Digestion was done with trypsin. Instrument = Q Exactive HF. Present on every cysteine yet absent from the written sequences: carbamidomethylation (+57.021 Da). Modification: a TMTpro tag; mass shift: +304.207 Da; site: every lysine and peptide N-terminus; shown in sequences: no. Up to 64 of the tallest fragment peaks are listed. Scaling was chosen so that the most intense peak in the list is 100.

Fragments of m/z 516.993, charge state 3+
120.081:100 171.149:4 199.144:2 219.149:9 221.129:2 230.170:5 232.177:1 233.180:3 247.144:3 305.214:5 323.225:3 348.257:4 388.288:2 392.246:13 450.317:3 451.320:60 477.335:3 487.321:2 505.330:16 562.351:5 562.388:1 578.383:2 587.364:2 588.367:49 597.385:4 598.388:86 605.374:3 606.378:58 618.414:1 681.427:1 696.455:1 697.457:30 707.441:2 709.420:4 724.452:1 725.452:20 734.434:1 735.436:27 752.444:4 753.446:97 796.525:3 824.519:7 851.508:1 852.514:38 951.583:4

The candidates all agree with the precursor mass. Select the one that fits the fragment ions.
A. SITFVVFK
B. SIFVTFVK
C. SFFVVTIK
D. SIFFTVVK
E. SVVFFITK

Option A: SITFVVFK. b and y ion matches: 10 for A, 5 for B, 2 for C, 3 for D and 2 for E.

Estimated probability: 99%
Explained peaks:
120.081,imm(F)
171.149,internal VV-CO
199.144,internal VV
219.149,internal FV-CO
247.144,internal FV
305.214,cleaved tag
392.246,b1
451.320,y1
477.335,a2
487.321,b2-H2O
505.330,b2
578.383,a3
588.367,b3-H2O
598.388,y2
606.378,b3
697.457,y3
725.452,a4
735.436,b4-H2O
753.446,b4
796.525,y4
824.519,a5
852.514,b5
951.583,b6